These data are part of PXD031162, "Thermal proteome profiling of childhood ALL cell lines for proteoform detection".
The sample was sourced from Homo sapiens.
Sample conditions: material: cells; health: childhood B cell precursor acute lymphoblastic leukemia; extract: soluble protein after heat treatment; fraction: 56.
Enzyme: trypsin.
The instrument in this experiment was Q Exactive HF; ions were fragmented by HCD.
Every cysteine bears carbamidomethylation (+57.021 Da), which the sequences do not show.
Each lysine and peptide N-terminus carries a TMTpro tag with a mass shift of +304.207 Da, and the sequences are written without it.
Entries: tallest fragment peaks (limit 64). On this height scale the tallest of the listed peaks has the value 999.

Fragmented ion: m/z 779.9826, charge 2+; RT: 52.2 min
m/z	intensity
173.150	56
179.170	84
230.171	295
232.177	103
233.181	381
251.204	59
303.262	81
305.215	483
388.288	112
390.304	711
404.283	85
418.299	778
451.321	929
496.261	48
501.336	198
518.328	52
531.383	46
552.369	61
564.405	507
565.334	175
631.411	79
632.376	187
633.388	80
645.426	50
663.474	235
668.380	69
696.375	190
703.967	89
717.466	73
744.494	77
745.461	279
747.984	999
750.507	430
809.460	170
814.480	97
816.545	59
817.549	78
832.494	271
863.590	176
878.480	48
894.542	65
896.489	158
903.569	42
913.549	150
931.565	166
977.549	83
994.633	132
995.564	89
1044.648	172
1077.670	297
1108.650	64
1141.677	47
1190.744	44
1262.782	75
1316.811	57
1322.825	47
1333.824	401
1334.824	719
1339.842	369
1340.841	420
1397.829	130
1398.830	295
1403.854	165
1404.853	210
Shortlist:
#1 IM[Oxidation]MLSVLK (confidence 0.99)
Modified residues: oxidation on M2
Elemental formula: C58[13C]14H129N11[15N]4O17S2
Monoisotopic mass: 1557.9483 Da
Error: +1.5 ppm
Explained intensity: 60%
Bonds covered: 7 of 7
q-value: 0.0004
Residues the ladder does not order: none
Assigned peaks:
p-CH4SO++: 747.98
y1+: 451.32
b1+: 418.30
a1+: 390.30
y2+: 564.41
cleaved tag: 305.22
y4+: 750.51
y7-CH4SO+: 1077.67
b4-CH4SO+: 745.46
b5-CH4SO+: 832.49
y3+: 663.47
b2-CH4SO+: 501.34
b3+: 696.38
b3-CH4SO+: 632.38
y5+: 863.59
b2+: 565.33
b7-CH4SO+: 1044.65
b4+: 809.46
b6-CH4SO+: 931.57
b5+: 896.49
y6+: 994.63
b6+: 995.56
b6-H2O+: 977.55
a3+: 668.38
b7+: 1108.65
b5-H2O+: 878.48
y7+: 1141.68